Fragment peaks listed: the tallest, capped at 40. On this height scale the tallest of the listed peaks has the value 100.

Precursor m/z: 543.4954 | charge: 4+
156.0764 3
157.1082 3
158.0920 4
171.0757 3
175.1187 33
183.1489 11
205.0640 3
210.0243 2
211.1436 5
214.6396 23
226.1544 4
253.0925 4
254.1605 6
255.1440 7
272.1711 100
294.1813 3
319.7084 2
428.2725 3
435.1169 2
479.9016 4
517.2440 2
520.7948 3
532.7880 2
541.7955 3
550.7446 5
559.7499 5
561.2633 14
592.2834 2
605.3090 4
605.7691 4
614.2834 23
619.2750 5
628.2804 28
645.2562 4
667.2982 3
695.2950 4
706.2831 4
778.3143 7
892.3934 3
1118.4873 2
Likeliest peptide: RSTTDCGGPKDHPLTCDDPR (confidence 90%)
Modifications: none
Monoisotopic mass: 2169.9532 Da
Mass error: -0.3 ppm
Share of listed intensity explained: 73%
Matched peaks:
ion	m/z
y1-H2O	157.1082
y1-NH3	158.0920
y1	175.1187
int(PL-CO)	183.1489
int(TC)	205.0640
int(PL)	211.1436
int(PK)	226.1544
int(DH)	253.0925
y2-H2O	254.1605
y2-NH3	255.1440
y2	272.1711
int(TCDD)	435.1169
b11-H2O²⁺	550.7446
b11²⁺	559.7499
b5	561.2633
b12-H2O²⁺	619.2750
b12²⁺	628.2804
int(PLTCDD)	645.2562
y6	706.2831
b8	778.3143
b11	1118.4873

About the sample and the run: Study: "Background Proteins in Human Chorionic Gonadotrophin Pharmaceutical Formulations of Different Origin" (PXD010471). Derived from Homo sapiens. Protease used: trypsin. For these measurements the instrument was Q Exactive and fragmentation was done by HCD.